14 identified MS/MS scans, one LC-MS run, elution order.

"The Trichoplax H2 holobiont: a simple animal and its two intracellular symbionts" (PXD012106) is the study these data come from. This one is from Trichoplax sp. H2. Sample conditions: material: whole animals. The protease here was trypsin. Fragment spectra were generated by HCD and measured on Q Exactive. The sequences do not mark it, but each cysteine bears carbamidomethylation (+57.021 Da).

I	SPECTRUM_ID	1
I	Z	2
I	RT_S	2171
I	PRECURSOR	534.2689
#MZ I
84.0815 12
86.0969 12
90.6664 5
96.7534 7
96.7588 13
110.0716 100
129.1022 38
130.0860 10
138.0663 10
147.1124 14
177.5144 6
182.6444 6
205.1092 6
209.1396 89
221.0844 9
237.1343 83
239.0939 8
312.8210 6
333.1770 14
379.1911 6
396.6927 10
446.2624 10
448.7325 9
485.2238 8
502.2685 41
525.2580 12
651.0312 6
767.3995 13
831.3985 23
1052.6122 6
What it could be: {"HVM(+15.99)THLGEK": "very high, 99%"}
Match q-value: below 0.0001 | Residues the ladder does not order: H1-V2, M3-T4
Peak identities:
- 84.0815: immonium K-NH3
- 86.0969: immonium L/I
- 110.0716: immonium H
- 129.1022: y1-H2O
- 130.0860: y1-NH3
- 147.1124: y1
- 209.1396: a2
- 237.1343: b2
- 333.1770: y3
- 396.6927: b7²⁺
- 446.2624: y4
- 485.2238: b4
- 502.2685: prec-CH4SO²⁺
- 525.2580: prec-H2O²⁺
- 767.3995: y7-CH4SO
- 831.3985: y7

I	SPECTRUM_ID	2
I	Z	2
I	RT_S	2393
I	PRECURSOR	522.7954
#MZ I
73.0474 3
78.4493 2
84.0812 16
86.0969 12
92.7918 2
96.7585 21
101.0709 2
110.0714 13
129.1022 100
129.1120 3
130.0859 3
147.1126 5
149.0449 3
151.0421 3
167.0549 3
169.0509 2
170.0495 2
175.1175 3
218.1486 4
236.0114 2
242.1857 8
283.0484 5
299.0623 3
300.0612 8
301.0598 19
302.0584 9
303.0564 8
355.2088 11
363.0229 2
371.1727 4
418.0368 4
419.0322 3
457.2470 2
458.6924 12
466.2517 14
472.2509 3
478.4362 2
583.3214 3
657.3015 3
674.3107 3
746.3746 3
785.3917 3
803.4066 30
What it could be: {"IKGYIDHAK": "very high, 99%"}
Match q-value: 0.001 | Residues the ladder does not order: I5-D6
Peak identities:
- 84.0812: immonium K-NH3
- 86.0969: immonium L/I
- 110.0714: immonium H
- 129.1022: y1-H2O
- 130.0859: y1-NH3
- 147.1126: y1
- 218.1486: y2
- 242.1857: b2
- 355.2088: y3
- 457.2470: y8-H2O²⁺
- 466.2517: y8²⁺
- 583.3214: y5
- 746.3746: y6
- 785.3917: y7-H2O
- 803.4066: y7

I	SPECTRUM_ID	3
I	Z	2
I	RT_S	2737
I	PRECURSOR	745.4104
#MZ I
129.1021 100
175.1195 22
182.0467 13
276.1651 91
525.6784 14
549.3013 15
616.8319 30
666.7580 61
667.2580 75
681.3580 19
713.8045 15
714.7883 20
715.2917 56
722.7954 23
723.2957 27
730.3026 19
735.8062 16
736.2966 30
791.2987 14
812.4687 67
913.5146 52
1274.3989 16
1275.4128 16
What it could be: {"KEGYVTPIKNQGR": "high, 90%"}
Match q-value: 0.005 | Residues the ladder does not order: G3-V5, P7-G12
Peak identities:
- 175.1195: y1
- 616.8319: y11²⁺
- 681.3580: y12²⁺
- 812.4687: y7
- 913.5146: y8

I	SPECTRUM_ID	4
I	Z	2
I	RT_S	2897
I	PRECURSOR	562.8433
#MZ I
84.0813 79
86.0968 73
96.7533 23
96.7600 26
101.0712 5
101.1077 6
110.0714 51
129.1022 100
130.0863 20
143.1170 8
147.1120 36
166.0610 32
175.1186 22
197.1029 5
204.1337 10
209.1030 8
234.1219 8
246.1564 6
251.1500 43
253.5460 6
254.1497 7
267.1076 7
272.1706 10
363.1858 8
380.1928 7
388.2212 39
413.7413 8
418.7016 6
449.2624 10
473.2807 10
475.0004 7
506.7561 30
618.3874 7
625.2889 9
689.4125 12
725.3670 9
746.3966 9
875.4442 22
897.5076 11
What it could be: {"KVAHALTSGLK": "very high, 99%"}
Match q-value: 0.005 | Residues the ladder does not order: K1-V2, L6-L10
Peak identities:
- 84.0813: immonium K-NH3
- 86.0968: immonium L/I
- 101.1077: a1
- 110.0714: immonium H
- 129.1022: y1-H2O
- 130.0863: y1-NH3
- 147.1120: y1
- 413.7413: y8²⁺
- 449.2624: y9²⁺
- 618.3874: y6
- 689.4125: y7
- 897.5076: y9
Likely also present: IHESTGLPSGK/2 at m/z 563.30, with y2 204.1337, b2 251.1500, b3 380.1928, b6 625.2889, y8 746.3966, y9 875.4442

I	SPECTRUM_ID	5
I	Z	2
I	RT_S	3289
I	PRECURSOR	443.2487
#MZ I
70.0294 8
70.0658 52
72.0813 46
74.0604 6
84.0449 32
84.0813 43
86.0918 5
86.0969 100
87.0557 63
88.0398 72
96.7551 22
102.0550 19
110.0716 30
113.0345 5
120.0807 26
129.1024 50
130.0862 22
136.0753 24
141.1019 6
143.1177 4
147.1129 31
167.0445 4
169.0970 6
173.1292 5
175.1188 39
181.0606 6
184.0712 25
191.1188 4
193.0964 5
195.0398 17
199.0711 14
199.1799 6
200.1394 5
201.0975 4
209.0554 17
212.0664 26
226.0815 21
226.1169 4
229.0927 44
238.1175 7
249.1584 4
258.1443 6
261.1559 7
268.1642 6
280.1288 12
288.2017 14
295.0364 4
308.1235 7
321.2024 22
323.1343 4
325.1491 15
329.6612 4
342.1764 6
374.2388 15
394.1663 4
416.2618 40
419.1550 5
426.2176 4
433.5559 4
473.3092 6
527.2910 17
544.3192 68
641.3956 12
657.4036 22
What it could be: {"NNLQQLR": "very high, 98%"}
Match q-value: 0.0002 | Residues the ladder does not order: none
Peak identities:
- 84.0449: immonium Q-NH3
- 86.0969: immonium L/I
- 87.0557: a1
- 175.1188: y1
- 201.0975: a2
- 212.0664: b2-NH3
- 229.0927: b2
- 288.2017: y2
- 325.1491: b3-NH3
- 342.1764: b3
- 416.2618: y3
- 527.2910: y4-NH3
- 544.3192: y4
- 657.4036: y5

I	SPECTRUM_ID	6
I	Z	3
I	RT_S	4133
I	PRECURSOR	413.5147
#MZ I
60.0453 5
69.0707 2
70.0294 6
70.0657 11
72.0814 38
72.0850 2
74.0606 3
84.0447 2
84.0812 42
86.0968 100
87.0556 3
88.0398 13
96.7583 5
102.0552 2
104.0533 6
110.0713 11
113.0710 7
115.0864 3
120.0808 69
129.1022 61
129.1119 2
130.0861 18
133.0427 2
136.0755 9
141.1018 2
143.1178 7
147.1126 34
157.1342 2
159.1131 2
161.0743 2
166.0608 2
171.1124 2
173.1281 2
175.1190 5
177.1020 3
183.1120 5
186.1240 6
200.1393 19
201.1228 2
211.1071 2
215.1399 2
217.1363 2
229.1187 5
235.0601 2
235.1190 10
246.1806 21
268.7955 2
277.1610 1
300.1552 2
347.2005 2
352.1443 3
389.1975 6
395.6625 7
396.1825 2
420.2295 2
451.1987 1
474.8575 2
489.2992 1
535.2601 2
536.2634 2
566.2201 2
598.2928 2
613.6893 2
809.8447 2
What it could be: {"FGMLSHDGSCK": "high, 95%"}
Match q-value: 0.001 | Residues the ladder does not order: F1-L4, G8-C10
Peak identities:
- 60.0453: immonium S
- 74.0606: y1²⁺
- 84.0812: immonium K-NH3
- 86.0968: immonium L/I
- 88.0398: immonium D
- 104.0533: immonium M
- 110.0713: immonium H
- 120.0808: immonium F
- 129.1022: y1-H2O
- 130.0861: y1-NH3
- 133.0427: immonium C(cam)
- 147.1126: y1
- 173.1281: int. LS-CO
- 177.1020: a2
- 183.1120: int. LS-H2O
- 201.1228: int. LS
- 352.1443: y6²⁺
- 395.6625: y7²⁺
- 451.1987: y4
- 536.2634: b5
- 566.2201: y5

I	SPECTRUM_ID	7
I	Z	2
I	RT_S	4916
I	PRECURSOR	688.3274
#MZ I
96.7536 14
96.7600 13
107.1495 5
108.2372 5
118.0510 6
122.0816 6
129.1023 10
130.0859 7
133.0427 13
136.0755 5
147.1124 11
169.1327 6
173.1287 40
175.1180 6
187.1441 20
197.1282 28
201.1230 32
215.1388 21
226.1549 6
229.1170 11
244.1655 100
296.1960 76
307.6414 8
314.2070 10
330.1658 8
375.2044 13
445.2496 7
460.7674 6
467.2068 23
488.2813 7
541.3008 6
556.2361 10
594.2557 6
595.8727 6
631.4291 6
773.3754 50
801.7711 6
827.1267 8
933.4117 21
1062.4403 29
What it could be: {"ITVECPASNADAK": "high, 90%"}
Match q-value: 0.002 | Residues the ladder does not order: I1-T2, P6-A12
Peak identities:
- 129.1023: y1-H2O
- 130.0859: y1-NH3
- 133.0427: immonium C(cam)
- 147.1124: y1
- 187.1441: a2
- 197.1282: b2-H2O
- 201.1230: y2-NH3
- 215.1388: b2
- 229.1170: int. VE
- 296.1960: b3-H2O
- 314.2070: b3
- 330.1658: int. TVE
- 467.2068: y9²⁺
- 556.2361: int. PASNAD
- 773.3754: y8
- 933.4117: y9
- 1062.4403: y10

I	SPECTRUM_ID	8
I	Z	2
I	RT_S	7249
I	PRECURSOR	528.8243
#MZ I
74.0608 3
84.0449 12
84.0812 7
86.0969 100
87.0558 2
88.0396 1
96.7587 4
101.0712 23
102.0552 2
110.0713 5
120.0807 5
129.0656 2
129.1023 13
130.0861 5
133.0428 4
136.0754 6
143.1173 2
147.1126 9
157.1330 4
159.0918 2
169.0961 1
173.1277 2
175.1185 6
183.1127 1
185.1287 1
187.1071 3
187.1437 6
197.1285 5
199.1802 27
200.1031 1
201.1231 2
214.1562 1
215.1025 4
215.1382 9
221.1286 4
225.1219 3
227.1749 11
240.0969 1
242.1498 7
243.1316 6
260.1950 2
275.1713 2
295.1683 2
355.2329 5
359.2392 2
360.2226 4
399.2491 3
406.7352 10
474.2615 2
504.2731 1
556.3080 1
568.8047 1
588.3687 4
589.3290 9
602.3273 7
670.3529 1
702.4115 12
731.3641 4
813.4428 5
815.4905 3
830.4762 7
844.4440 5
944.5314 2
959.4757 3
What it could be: {"ILQITQNVK": "very high, 98%"}
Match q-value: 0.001 | Residues the ladder does not order: T5-Q6, N7-V8
Peak identities:
- 74.0608: immonium T
- 84.0449: immonium Q-NH3
- 84.0812: immonium K-NH3
- 86.0969: immonium L/I
- 87.0558: immonium N
- 101.0712: immonium Q
- 129.1023: y1-H2O
- 130.0861: y1-NH3
- 147.1126: y1
- 187.1437: int. IT-CO
- 197.1285: int. IT-H2O
- 199.1802: a2
- 214.1562: int. LQ-CO
- 215.1382: int. IT
- 227.1749: b2
- 242.1498: int. LQ
- 295.1683: y5²⁺
- 355.2329: b3
- 360.2226: y3
- 406.7352: y7-H2O²⁺
- 589.3290: y5
- 702.4115: y6
- 813.4428: y7-NH3
- 830.4762: y7
Likely also present: VDLEQDAIR/2 at m/z 529.78, with y1 175.1185, b2 215.1025, y3 359.2392, y5 602.3273, y6 731.3641, y8 959.4757

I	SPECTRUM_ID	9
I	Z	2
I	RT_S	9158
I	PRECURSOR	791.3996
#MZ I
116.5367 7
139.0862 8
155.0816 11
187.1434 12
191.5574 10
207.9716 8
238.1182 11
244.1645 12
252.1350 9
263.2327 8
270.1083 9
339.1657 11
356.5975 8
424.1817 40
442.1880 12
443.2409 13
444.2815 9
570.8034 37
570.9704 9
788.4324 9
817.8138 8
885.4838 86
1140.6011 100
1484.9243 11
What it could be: {"TDGPAPSAPPATFGAPK": "high, 90%"}
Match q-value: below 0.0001 | Residues the ladder does not order: T1-A5, P6-A8, P10-A15, P16-K17
Peak identities:
- 155.0816: int. GP
- 244.1645: y2
- 270.1083: int. DGP
- 424.1817: b5-H2O
- 442.1880: b5
- 443.2409: y9²⁺
- 570.8034: y12²⁺
- 788.4324: y8
- 885.4838: y9
- 1140.6011: y12

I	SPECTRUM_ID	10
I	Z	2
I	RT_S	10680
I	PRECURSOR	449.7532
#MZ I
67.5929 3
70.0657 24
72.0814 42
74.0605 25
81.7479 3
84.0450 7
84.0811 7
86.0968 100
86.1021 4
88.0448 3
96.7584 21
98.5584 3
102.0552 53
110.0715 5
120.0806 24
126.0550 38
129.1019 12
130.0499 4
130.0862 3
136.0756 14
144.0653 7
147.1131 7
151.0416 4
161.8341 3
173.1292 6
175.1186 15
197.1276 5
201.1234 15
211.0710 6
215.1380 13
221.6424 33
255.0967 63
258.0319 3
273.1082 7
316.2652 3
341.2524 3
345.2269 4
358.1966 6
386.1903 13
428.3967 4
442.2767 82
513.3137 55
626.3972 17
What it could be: {"(+42.01)-TEIAPGIR": "very high, 99%"}
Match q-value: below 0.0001 | Residues the ladder does not order: G6-I7
Peak identities:
- 70.0657: immonium P
- 74.0605: immonium T
- 84.0450: immonium E-H2O
- 86.0968: immonium L/I
- 102.0552: immonium E
- 144.0653: b1
- 175.1186: y1
- 221.6424: y4²⁺
- 255.0967: b2-H2O
- 273.1082: b2
- 345.2269: y3
- 358.1966: a3
- 386.1903: b3
- 442.2767: y4
- 513.3137: y5
- 626.3972: y6

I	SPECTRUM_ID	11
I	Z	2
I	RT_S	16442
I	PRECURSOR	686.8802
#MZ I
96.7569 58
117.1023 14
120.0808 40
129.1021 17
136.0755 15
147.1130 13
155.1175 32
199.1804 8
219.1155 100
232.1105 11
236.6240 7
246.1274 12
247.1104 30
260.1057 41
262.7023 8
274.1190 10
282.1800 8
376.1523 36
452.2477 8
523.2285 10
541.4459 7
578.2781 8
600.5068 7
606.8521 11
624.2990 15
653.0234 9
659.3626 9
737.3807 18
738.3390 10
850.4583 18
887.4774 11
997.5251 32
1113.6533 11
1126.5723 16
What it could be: {"VCLLDIDVQGIK": "high, 90%"}
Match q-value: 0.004 | Residues the ladder does not order: V1-C2, D5-I6, D7-I11
Peak identities:
- 129.1021: y1-H2O
- 147.1130: y1
- 232.1105: a2
- 260.1057: b2
- 659.3626: y6
- 887.4774: y8
- 1113.6533: y10
Likely also present: M(+15.99)VEFILGDTGFK/2 at m/z 686.84, with b2 247.1104, b3 376.1523, y4 452.2477, y6 624.2990, y7 737.3807, y10 1126.5723

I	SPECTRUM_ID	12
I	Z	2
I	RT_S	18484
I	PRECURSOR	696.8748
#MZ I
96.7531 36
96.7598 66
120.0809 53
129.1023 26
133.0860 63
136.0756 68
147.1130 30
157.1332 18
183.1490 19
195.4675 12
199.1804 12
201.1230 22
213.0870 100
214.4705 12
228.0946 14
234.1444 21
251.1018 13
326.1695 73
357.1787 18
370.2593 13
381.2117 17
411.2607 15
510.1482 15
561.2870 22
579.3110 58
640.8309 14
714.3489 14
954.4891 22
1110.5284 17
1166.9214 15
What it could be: {"LPDIFLDPTFSK": "very high, 99%"}
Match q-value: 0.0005 | Residues the ladder does not order: L1-D3, F5-D7, P8-T9
Peak identities:
- 120.0809: immonium F
- 129.1023: y1-H2O
- 147.1130: y1
- 183.1490: a2
- 234.1444: y2
- 326.1695: b3
- 381.2117: y3
- 579.3110: y5
- 954.4891: y8

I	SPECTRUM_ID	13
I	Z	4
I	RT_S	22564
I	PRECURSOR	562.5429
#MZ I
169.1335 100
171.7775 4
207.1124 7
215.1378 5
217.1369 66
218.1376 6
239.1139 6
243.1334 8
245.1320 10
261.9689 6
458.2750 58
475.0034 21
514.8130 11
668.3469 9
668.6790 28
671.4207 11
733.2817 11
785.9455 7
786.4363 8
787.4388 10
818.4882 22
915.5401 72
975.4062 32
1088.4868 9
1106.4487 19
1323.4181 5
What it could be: {"IMSDETHYLELPFGRPTLK": "high, 90%"}
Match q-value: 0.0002 | Residues the ladder does not order: I1-M2, S3-T6, H7-E10, G14-K19
Peak identities:
- 215.1378: int. TL
- 217.1369: a2
- 218.1376: a2 13C
- 239.1139: int. TH
- 243.1334: int. LE
- 245.1320: b2
- 458.2750: y8²⁺
- 514.8130: y9²⁺
- 668.3469: y17³⁺
- 671.4207: y6
- 785.9455: y13²⁺
- 818.4882: y7
- 915.5401: y8

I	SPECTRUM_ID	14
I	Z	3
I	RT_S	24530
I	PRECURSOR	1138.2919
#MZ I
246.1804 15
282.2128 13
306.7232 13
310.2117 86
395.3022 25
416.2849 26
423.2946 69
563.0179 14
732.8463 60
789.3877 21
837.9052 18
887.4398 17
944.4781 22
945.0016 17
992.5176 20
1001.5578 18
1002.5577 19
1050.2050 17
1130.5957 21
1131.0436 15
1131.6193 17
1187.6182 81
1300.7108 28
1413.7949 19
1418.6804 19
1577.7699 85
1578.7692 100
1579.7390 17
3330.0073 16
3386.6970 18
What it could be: {"LLNQLQHCEVNDIPLVIIIGESELQQGIVK": "high, 90%"}
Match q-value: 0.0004 | Residues the ladder does not order: L1-D12, P14-I17, S22-Q26, G27-I28, V29-K30
Peak identities:
- 246.1804: y2
- 310.2117: int. PLV
- 416.2849: y4
- 423.2946: int. IPLV
- 732.8463: b12²⁺
- 789.3877: b13²⁺
- 1001.5578: y9
- 1002.5577: y9 13C
- 1130.5957: y10
- 1187.6182: y11
- 1300.7108: y12
- 1413.7949: y13
- 1577.7699: b13
- 1578.7692: b13 13C